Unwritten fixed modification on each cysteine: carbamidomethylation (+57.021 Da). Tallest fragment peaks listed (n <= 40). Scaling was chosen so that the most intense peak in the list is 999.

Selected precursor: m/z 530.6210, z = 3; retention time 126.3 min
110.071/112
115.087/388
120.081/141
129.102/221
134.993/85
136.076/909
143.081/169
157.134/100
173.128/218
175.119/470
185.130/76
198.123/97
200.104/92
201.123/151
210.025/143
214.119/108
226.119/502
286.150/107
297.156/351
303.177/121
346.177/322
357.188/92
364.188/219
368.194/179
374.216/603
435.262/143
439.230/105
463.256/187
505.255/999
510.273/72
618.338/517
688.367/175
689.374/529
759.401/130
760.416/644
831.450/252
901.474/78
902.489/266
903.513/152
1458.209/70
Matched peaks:
175.119,y1
303.177,y2
374.216,y3
505.255,y4
618.338,y5
689.374,y6
760.416,y7
831.450,y8
902.489,y9
201.123,b2
364.188,b3
463.256,b4
688.367,b6
759.401,b7
901.474,b9
286.150,y2-NH3
357.188,y3-NH3
346.177,b3-H2O
173.128,a2
435.262,a4
115.087,internal-AA-CO
143.081,internal-AA
157.134,internal-AL-CO
185.130,internal-AL
198.123,internal-PQ-CO
200.104,internal-QA
214.119,internal-AAA
226.119,internal-PQ
297.156,internal-PQA
368.194,internal-PQAA
439.230,internal-PQAAA
136.076,imm(Y)
Likeliest peptide: LSYVPQAAAALMAQR, secure, 99%
Modified residues: none
Elemental formula: C70H116N20O20S
Theoretical neutral mass: 1588.8395 Da
Precursor error: +1.0 ppm
Matched intensity: 90%
Bond coverage: 12 of 14
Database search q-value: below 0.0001
Protein: Uncharacterized protein (LtaPh_2706400, A0A640KK59)
Location: 655-669
Organism: Leishmania tarentolae
Precursor neutral mass: 1588.841 Da
Stretches of unproven order: L1-S2, P5-Q6

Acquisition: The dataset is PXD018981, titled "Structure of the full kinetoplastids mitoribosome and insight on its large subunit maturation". Organisms in this study: Leishmania tarentolae and Trypanosoma cruzi cruzi. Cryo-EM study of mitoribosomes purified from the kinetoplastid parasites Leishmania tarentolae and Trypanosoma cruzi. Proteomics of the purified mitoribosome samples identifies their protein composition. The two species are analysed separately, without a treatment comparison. Digestion enzyme: trypsin. Instrument: Q Exactive, HCD.